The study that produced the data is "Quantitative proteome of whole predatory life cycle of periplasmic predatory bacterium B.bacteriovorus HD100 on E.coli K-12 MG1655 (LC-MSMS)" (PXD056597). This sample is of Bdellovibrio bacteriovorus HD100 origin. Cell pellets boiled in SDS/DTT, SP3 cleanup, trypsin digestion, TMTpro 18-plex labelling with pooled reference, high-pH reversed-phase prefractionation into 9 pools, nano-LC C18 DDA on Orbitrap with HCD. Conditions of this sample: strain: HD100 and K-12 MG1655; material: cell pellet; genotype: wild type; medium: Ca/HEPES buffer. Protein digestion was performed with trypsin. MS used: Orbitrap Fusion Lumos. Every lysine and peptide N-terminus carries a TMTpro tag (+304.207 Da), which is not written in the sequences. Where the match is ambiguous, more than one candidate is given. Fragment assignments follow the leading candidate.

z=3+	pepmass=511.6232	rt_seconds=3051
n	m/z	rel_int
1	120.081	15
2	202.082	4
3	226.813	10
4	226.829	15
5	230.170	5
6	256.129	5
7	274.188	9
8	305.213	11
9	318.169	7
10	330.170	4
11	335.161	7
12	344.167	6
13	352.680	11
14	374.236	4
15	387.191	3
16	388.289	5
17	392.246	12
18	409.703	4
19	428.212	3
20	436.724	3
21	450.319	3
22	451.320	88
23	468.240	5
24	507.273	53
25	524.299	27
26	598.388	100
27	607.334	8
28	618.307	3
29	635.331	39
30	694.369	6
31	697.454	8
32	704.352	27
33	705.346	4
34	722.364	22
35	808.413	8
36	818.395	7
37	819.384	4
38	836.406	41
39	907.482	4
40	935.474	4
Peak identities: {"451.32": "y1", "598.39": "y2", "697.45": "y3", "392.25": "b1", "507.27": "b2", "635.33": "b3", "722.36": "b4", "836.41": "b5", "935.47": "b6", "618.31": "b3-NH3", "704.35": "b4-H2O", "818.40": "b5-H2O", "819.38": "b5-NH3", "607.33": "a3", "694.37": "a4", "808.41": "a5", "907.48": "a6", "202.08": "int(SN)", "120.08": "immonium F", "305.21": "cleaved tag"}
Peptide call: SDQSNVFK (0.99)
Mods: only the fixed ones
Chemical formula: C55[13C]14H111N13[15N]4O21
Precursor error: -0.9 ppm
Share of listed intensity explained: 77%
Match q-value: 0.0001
Protein: Pilus assembly protein (B9G79_14540, A0A1Z3NB73)
Location: 2-9
Neutral mass: 1531.848 Da
Stretches of unproven order: none